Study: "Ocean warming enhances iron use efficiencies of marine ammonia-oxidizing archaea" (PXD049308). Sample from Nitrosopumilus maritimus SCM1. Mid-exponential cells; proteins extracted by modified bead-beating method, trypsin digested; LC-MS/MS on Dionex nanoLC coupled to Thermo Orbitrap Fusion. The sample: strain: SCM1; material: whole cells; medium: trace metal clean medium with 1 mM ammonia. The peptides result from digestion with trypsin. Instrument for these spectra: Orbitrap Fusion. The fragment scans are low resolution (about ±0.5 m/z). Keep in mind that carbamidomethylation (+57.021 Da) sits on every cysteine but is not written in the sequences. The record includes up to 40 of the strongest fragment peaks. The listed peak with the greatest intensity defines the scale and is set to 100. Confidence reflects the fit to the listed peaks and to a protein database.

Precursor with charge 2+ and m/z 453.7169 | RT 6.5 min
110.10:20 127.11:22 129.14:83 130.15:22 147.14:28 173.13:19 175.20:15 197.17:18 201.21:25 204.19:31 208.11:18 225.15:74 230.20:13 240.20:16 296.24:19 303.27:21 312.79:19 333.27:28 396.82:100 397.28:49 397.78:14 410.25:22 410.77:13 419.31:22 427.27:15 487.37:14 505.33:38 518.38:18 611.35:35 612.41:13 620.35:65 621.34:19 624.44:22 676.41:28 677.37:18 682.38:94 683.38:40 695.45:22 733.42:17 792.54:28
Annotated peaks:
175.20	y(1) +R
611.35	y(5)
682.38	y(6) +A
225.15	b(2) +SH
296.24	b(3) +A
427.27	b(4) +M
197.17	a(2)
110.10	imm. H
612.41	y(5) 13C
683.38	y(6) 13C
Interpretation: SHAMTGFR
Certainty: very likely
Mods: none; Monoisotopic mass: 905.4178 Da; Explained intensity: 29%; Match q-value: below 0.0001; Protein match: Aminotransferase (Nmar_0546, A9A229); Position in protein: 310-317; Stretches of unproven order: S1-H2, T5-F7